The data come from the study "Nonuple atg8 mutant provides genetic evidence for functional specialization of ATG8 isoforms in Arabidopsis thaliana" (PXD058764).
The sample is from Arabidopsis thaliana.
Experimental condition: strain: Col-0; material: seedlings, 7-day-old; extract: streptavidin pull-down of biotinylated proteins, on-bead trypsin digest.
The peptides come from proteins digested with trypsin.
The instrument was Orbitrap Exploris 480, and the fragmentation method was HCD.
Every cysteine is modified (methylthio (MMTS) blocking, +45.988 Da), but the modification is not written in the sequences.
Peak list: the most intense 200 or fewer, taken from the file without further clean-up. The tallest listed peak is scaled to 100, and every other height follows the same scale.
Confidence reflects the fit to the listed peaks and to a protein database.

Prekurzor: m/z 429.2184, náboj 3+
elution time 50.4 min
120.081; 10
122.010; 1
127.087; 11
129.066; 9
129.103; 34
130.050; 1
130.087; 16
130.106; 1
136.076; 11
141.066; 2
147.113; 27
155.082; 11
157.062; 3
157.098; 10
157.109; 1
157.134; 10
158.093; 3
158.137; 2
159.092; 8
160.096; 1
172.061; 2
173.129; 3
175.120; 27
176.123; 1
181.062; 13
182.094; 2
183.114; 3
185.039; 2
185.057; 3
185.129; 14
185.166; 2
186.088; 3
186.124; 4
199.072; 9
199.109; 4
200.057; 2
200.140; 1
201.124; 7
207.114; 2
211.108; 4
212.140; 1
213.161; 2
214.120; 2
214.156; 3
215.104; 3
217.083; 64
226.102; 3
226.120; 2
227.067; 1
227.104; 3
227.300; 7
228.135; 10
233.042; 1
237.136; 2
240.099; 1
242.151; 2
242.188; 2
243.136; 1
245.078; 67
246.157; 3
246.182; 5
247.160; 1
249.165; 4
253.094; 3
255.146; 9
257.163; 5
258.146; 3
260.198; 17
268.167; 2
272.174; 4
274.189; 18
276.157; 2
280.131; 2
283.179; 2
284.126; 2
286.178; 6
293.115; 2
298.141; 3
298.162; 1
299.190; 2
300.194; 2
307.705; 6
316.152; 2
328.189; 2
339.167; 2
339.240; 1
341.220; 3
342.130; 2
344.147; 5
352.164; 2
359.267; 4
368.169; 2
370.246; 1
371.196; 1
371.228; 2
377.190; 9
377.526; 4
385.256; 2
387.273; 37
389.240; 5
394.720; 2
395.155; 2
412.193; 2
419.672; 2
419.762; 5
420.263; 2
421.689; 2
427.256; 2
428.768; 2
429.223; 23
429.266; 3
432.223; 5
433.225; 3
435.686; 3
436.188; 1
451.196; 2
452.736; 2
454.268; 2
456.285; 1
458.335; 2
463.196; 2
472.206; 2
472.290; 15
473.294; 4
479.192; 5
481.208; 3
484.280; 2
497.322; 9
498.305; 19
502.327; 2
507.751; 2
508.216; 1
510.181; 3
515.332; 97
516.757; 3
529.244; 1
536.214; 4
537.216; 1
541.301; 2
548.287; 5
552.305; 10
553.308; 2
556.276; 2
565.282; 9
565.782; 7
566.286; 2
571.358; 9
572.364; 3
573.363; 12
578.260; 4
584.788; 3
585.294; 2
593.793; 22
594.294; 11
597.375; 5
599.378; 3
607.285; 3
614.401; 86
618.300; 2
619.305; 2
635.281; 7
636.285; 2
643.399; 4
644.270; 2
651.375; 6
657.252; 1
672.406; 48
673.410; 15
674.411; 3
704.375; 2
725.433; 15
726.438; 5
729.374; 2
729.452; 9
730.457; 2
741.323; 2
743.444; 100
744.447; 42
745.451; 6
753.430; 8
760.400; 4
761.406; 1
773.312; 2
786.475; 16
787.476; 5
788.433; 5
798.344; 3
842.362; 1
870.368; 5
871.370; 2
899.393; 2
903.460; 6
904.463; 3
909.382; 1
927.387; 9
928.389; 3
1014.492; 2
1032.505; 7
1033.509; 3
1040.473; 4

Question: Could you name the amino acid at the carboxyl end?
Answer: K, lysine.

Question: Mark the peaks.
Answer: 147.113 y1 | 260.198 y2 | 389.240 y3 | 552.305 y4 | 651.375 y5 | 788.433 y6 | 394.720 y6 2+ | 903.460 y7 | 1032.505 y8 | 516.757 y8 2+ | 565.282 y9 2+ | 377.190 y9 3+ | 593.793 y10 2+ | 157.098 b2 | 635.281 b6 | 130.087 y1-NH3 | 242.188 y2-H2O | 371.228 y3-H2O | 1014.492 y8-H2O | 507.751 y8-H2O 2+ | 556.276 y9-H2O 2+ | 584.788 y10-H2O 2+ | 129.103 a2 | 607.285 a6 | 429.223 prec 3+ | 136.076 Imm-Y | 130.106 a2 isotope | 377.526 y9 3+ isotope | 553.308 y4 isotope | 565.782 y9 2+ isotope | 566.286 y9 2+ 2nd isotope | 585.294 y10-H2O 2+ isotope | 594.294 y10 2+ isotope | 636.285 b6 isotope | 904.463 y7 isotope | 1033.509 y8 isotope

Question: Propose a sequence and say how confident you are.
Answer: VGPEN(deam)HVYELK
Confidence: very high, 99%